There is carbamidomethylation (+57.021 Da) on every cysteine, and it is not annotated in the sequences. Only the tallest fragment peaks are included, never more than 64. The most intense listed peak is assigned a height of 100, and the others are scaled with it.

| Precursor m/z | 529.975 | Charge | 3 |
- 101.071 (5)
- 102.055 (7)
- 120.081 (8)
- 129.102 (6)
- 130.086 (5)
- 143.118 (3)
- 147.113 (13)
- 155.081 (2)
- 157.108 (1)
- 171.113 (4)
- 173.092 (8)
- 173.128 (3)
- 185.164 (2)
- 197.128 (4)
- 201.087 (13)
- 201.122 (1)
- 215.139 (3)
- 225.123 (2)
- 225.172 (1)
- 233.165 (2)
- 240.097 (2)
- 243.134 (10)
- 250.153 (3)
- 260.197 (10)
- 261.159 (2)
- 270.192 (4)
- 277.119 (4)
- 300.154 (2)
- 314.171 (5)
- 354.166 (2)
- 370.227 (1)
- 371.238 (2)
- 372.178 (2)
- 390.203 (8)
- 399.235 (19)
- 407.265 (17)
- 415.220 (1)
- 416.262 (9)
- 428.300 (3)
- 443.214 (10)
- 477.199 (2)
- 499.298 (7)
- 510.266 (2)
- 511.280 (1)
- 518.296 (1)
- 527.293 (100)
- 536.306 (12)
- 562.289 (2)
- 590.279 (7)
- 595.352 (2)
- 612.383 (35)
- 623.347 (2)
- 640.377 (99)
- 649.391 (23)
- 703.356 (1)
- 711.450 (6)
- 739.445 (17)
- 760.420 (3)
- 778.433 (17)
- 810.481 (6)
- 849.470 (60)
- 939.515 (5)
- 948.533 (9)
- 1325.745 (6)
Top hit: RIEQLVAEIEFLK (prob. 0.99)
Modifications: none
Chemical formula: C73H122N18O21
Explained intensity: 91%
Residues whose order the peaks leave open: R1-I2
Assigned peaks:
- 101.071 (5) immonium Q
- 102.055 (7) immonium E
- 120.081 (8) immonium F
- 129.102 (6) y(1)-18
- 130.086 (5) y(1)-17
- 143.118 (3) internal VA-28
- 147.113 (13) y(1)
- 155.081 (2) unknown
- 157.108 (1) unknown
- 171.113 (4) internal VA
- 173.092 (8) internal AE-28
- 173.128 (3) unknown
- 185.164 (2) unknown
- 197.128 (4) unknown
- 201.087 (13) internal AE
- 201.122 (1) unknown
- 215.139 (3) internal IE-28
- 225.123 (2) internal IE-18
- 225.172 (1) unknown
- 233.165 (2) internal FL-28
- 240.097 (2) unknown
- 243.134 (10) internal IE
- 250.153 (3) unknown
- 260.197 (10) y(2)
- 261.159 (2) internal FL
- 270.192 (4) b(2)
- 277.119 (4) internal EF
- 300.154 (2) internal VAE
- 314.171 (5) internal AEI
- 354.166 (2) internal EIE-18
- 370.227 (1) b(6)^2
- 371.238 (2) a(3)
- 372.178 (2) internal EIE
- 390.203 (8) internal IEF
- 399.235 (19) b(3)
- 407.265 (17) y(3)
- 415.220 (1) unknown
- 416.262 (9) unknown
- 428.300 (3) unknown
- 443.214 (10) internal AEIE
- 477.199 (2) unknown
- 499.298 (7) a(4)
- 510.266 (2) b(4)-17
- 511.280 (1) unknown
- 518.296 (1) y(4)-18
- 527.293 (100) b(4)
- 536.306 (12) y(4)
- 562.289 (2) unknown
- 590.279 (7) unknown
- 595.352 (2) unknown
- 612.383 (35) a(5)
- 623.347 (2) b(5)-17
- 640.377 (99) b(5)
- 649.391 (23) y(5)
- 703.356 (1) unknown
- 711.450 (6) a(6)
- 739.445 (17) b(6)
- 760.420 (3) y(6)-18
- 778.433 (17) y(6)
- 810.481 (6) b(7)
- 849.470 (60) y(7)
- 939.515 (5) unknown
- 948.533 (9) y(8)
- 1325.745 (6) unknown

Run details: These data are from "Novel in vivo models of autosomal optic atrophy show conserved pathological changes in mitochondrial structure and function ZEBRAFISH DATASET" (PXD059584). The specimen is from Danio rerio. Sample conditions: material: larval heads. Digestion protease: trypsin. Mass spectrometer used: Q Exactive. Fragments with a clear isotope pattern were recalculated as singly charged ions.